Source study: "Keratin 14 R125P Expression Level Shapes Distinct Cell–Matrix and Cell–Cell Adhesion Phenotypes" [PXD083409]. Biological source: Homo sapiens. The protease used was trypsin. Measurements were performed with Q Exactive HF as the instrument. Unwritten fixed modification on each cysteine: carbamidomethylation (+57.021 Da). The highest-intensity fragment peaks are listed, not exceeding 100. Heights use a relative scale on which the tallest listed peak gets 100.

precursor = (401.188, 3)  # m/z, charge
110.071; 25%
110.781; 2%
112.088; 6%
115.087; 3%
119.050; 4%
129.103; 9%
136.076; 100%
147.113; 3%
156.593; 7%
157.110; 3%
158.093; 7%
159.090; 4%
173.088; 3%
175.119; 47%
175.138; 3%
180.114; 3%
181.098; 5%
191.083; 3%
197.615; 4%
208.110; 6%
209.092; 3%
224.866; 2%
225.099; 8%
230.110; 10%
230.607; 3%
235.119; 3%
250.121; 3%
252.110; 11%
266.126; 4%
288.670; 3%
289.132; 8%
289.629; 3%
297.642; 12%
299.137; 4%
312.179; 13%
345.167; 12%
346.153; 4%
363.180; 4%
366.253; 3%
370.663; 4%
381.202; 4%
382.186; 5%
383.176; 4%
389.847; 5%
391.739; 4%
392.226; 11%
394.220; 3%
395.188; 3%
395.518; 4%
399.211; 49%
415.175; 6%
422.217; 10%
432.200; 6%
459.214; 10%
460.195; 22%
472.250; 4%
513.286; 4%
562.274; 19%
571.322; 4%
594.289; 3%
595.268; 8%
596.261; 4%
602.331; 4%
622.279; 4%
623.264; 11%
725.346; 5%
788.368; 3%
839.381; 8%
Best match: QPHNYYSHR
How sure: 99%
Modifications: none
Calculated mass: 1200.5425 Da
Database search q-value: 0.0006
Species: Homo sapiens
Order not shown by the fragments: Q1-H3
Assigned peaks:
110.07	immonium H
112.09	immonium R-NH3
136.08	immonium Y
156.59	y2++
157.11	y1-H2O
158.09	y1-NH3
173.09	b3-H2O++
175.12	y1
208.11	b2-H2O
209.09	b2-NH3
225.10	internal SH
230.11	b4-H2O++
235.12	internal PH
252.11	internal HN
312.18	y2
345.17	b3-H2O
346.15	b3-NH3
363.18	b3
381.20	y3-H2O
382.19	y3-NH3
395.19	parent-H2O+++
395.52	parent-NH3+++
399.21	y3
415.18	internal HNY
459.21	b4-H2O
460.20	b4-NH3
562.27	y4
622.28	b5-H2O
623.26	b5-NH3
725.35	y5
839.38	y6